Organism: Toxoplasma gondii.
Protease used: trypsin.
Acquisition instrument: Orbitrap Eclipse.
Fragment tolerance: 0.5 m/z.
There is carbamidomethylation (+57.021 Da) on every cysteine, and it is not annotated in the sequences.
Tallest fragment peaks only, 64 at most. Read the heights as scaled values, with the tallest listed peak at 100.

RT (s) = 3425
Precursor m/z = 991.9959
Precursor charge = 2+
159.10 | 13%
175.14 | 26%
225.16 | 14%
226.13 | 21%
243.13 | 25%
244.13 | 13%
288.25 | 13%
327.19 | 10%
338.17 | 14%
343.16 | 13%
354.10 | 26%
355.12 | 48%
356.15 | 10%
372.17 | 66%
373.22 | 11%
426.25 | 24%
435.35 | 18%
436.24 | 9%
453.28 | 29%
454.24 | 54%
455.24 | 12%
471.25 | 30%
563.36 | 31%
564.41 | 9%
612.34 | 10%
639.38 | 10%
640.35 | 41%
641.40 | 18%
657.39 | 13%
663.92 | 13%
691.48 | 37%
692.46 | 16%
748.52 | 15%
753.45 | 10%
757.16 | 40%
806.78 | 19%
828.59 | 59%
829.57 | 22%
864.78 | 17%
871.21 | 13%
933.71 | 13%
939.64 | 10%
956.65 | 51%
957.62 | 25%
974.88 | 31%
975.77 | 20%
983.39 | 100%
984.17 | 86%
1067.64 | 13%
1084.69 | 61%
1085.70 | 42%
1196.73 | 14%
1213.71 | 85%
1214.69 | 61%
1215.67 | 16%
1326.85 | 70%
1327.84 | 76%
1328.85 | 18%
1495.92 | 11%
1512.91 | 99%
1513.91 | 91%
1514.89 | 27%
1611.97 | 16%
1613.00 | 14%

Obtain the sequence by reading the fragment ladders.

The neutral mass calculated from the precursor m/z 991.9959 and charge 2+ is 1981.977 Da.

Beginning at water plus a proton (19.018), read the y ions from the C-terminus:
y1 175.14: +156.12 = R
y2 288.25: +113.11 = L/I
y3 435.35: +147.10 = F
y4 563.36: +128.01 = K/Q
y5 691.48: +128.12 = K/Q
y6 828.59: +137.11 = H
y7 956.65: +128.06 = K/Q
y8 1084.69: +128.04 = K/Q
y9 1213.71: +129.02 = E
y10 1326.85: +113.14 = L/I
y11 1512.91: +186.06 = W
y12 1611.97: +99.06 = V
Remainder from the last y ion to MH+: 371.01 = a gap, not read here

From a start of one proton (1.007), the b ions read from the N-terminal end:
b2 243.13: +242.12 = a gap consistent with E + L/I, or K/Q + N
b3 372.17: +129.04 = E
b4 471.25: +99.08 = V
b5 657.39: +186.14 = W

So far the sequence reads [242.12 Da]EVWLE(K/Q)(K/Q)H(K/Q)(K/Q)FLR, with masses in place of the unread parts. Any L could be I.

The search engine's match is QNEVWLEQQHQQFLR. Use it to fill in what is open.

QN accounts for the 242.12 gap (calc. 242.102).
Calculated mass 1981.976 Da; observed 1981.977 Da.

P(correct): 99%
Peak annotations:
mz,ion
159.10,imm W
175.14,y1
225.16,b2-H2O
226.13,b2-NH3
243.13,b2
288.25,y2
354.10,b3-H2O
355.12,b3-NH3
356.15,b3-NH3+i
372.17,b3
373.22,b3+i
435.35,y3
453.28,b4-H2O
454.24,b4-NH3
455.24,b4-NH3+i
471.25,b4
563.36,y4
564.41,y4+i
639.38,b5-H2O
640.35,b5-NH3
641.40,b5-NH3+i
657.39,b5
663.92,y10^2
691.48,y5
692.46,y5+i
753.45,b6-NH3
757.16,y11^2
806.78,y12^2
828.59,y6
829.57,y6+i
871.21,y13^2
939.64,y7-NH3
956.65,y7
957.62,y7+i
983.39,prec-H2O^2
1067.64,y8-NH3
1084.69,y8
1085.70,y8+i
1196.73,y9-NH3
1213.71,y9
1214.69,y9+i
1326.85,y10
1495.92,y11-NH3
1512.91,y11
1513.91,y11+i
1611.97,y12
1613.00,y12+i